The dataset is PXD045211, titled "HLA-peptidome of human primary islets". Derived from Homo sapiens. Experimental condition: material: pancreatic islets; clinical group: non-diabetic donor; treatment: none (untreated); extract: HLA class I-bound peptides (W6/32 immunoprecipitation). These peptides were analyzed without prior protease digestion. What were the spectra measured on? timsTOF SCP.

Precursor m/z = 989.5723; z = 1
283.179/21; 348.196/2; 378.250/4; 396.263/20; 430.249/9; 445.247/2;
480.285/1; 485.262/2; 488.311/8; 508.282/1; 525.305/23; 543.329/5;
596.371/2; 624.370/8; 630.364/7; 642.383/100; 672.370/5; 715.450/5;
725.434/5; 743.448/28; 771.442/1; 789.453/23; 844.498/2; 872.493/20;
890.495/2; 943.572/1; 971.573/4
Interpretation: SLFPGKLEV, 99%
Calculated mass: 988.5593 Da; Precursor error: +5.8 ppm; Bond coverage: 7 of 8; Source protein: Protein flightless-1 homolog (FLII, Q13045); Location: 1010-1018; Species: Homo sapiens; Neutral mass: 988.565 Da
Interpreted peaks:
283.179: PGK internal
348.196: b3
396.263: PGKL internal
430.249: FPGK internal
445.247: b4
488.311: y4
525.305: PGKLE internal
624.370: y6-H2O
630.364: b6
642.383: y6
715.450: a7
725.434: b7-H2O
743.448: b7
771.442: y7-H2O
789.453: y7
844.498: a8
872.493: b8